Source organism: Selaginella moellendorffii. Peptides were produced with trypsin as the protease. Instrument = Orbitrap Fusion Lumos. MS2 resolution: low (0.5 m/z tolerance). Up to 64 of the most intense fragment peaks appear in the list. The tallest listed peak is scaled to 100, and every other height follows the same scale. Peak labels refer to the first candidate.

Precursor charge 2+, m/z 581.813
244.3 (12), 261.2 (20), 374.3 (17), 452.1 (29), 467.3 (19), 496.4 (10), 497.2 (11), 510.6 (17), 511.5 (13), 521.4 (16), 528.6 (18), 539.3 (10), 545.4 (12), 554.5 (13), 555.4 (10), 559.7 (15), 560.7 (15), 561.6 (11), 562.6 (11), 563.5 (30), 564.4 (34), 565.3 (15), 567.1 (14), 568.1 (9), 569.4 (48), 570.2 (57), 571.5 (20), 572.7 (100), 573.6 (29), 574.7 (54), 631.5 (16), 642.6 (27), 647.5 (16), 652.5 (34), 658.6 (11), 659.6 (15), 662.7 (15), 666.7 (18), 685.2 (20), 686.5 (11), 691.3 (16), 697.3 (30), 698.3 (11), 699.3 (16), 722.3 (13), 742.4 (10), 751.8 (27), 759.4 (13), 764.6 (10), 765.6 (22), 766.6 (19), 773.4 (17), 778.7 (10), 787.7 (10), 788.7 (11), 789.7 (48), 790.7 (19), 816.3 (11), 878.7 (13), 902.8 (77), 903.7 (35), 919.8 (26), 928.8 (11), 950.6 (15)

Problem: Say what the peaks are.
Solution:
- y2 +PK, 244.3
- y5 +DIV, 571.5
- y6 +A, 642.6
- y7 +F, 789.7
- y8 +L, 902.8
- y8++, 452.1
- b2 +ME, 261.2
- b3 +L, 374.3
- b4 +F, 521.4
- y5-NH3, 554.5
- parent-H2O++, 572.7
- y7 isotope, 790.7
- y8 isotope, 903.7

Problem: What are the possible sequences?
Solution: MELFADIVPK, good, 95%

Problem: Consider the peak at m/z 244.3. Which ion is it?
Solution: m/z 244.3, ion y2, the last 2 residues (PK), charge 1+.

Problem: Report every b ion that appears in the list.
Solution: b2, b3 and b4.